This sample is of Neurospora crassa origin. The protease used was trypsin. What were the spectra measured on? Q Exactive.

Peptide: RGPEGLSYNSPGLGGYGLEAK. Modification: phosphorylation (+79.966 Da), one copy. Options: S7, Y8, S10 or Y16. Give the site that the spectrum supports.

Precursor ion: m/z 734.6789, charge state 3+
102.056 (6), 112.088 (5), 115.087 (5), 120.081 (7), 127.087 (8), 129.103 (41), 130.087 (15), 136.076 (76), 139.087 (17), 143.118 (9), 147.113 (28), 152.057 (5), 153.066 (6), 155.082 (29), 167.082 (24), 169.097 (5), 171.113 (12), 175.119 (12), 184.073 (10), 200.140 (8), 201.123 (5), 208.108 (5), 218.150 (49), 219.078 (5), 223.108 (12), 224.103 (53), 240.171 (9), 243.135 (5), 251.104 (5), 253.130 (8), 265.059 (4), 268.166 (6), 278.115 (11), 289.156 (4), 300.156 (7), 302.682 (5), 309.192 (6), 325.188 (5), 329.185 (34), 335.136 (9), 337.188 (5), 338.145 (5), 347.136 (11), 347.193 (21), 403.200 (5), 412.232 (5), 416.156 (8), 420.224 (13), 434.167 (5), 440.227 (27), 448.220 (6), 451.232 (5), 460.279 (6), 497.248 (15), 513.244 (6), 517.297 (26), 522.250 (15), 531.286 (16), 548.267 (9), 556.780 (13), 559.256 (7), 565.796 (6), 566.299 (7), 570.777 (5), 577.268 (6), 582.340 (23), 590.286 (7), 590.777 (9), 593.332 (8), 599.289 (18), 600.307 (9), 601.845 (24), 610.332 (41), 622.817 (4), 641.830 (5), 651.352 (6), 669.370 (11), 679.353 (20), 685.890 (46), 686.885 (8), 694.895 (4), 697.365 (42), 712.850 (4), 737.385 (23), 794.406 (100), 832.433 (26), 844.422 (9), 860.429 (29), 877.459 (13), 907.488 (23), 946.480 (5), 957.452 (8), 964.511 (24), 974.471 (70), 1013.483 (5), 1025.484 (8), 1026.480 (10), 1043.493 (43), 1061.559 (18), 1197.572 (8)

On the basis of b8 at 860.429 and b9 at 974.471, the site that fits is S10, not Y8. Placement on S10 fits b7 at 697.365 and b8 at 860.429; placement on S7 does not. y7 at 737.385, y8 at 794.406 and y10 at 964.511 can be matched with the modification on S10, but not with it on Y16. The site turns out to be S10: RGPEGLSYNS[+79.9663]PGLGGYGLEAK.

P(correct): 99%
Peak labels: [(102.056, "imm(E)"), (112.088, "imm(R-NH3)"), (127.087, "internal GP-CO"), (129.103, "y1-H2O"), (130.087, "y1-NH3"), (136.076, "imm(Y)"), (143.118, "internal GL-CO"), (147.113, "y1"), (155.082, "internal GP"), (171.113, "internal GL"), (200.140, "y2-H2O"), (201.123, "y2-NH3"), (218.150, "y2"), (223.108, "internal SY-CO"), (243.135, "internal LE"), (251.104, "internal SY"), (265.059, "internal S[+79.9663]P"), (268.166, "internal PGL"), (278.115, "internal YN"), (300.156, "internal EGL"), (325.188, "internal PGLG"), (329.185, "y3-H2O"), (335.136, "internal GGYG"), (347.193, "y3"), (412.232, "a4"), (440.227, "b4"), (460.279, "y4"), (497.248, "b5"), (517.297, "y5"), (522.250, "b10-H3PO4^2+"), (531.286, "y11^2+"), (565.796, "y12-H3PO4^2+"), (566.299, "y12-H3PO4^2+ iso1"), (570.777, "b11-H3PO4^2+"), (582.340, "a6"), (599.289, "b12-H3PO4^2+"), (610.332, "b6"), (622.817, "y13-H3PO4^2+"), (669.370, "a7"), (679.353, "b7-H2O"), (697.365, "b7"), (712.850, "b15-H3PO4^2+"), (737.385, "y7"), (794.406, "y8"), (832.433, "a8"), (860.429, "b8"), (907.488, "y9"), (946.480, "a9"), (957.452, "b9-NH3"), (964.511, "y10"), (974.471, "b9"), (1043.493, "b10-H3PO4"), (1061.559, "y11"), (1197.572, "b12-H3PO4")]